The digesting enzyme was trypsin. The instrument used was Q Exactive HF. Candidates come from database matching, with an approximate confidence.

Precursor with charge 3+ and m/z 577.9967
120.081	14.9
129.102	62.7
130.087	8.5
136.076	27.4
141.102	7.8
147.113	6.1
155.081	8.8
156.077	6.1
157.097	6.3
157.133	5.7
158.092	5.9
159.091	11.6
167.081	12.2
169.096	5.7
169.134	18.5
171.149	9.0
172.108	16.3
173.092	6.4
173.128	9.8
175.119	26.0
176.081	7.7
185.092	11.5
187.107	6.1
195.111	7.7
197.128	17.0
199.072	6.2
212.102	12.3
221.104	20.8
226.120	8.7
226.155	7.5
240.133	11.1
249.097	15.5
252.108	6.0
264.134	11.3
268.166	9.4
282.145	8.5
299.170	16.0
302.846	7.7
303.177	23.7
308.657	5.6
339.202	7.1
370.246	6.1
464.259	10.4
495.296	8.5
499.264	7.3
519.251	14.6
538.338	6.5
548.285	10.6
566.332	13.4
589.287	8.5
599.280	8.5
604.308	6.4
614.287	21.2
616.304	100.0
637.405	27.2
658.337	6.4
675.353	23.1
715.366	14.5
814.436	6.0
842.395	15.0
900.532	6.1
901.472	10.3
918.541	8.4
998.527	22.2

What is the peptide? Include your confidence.
- VKAAPVAPPSVVPSEQR (0.98)

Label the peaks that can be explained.
175.119 y1
303.177 y2
519.251 y4
616.304 y5
308.657 y5++
715.366 y6
814.436 y7
901.472 y8
998.527 y9
370.246 b4
637.405 b7
918.541 b10
158.092 y1-NH3
599.280 y5-NH3
141.102 b3-H2O++
900.532 b10-H2O
240.133 internal AAP
264.134 internal PPS-H2O
268.166 internal APV
282.145 internal PPS
339.202 internal AAPV
Likely interfering peptide: RVQDDIDTNPNAAFR, charge 3, m/z 577.95; its peaks: y4 464.259, b4 499.264, b5 614.287, y6 675.353, b7 842.395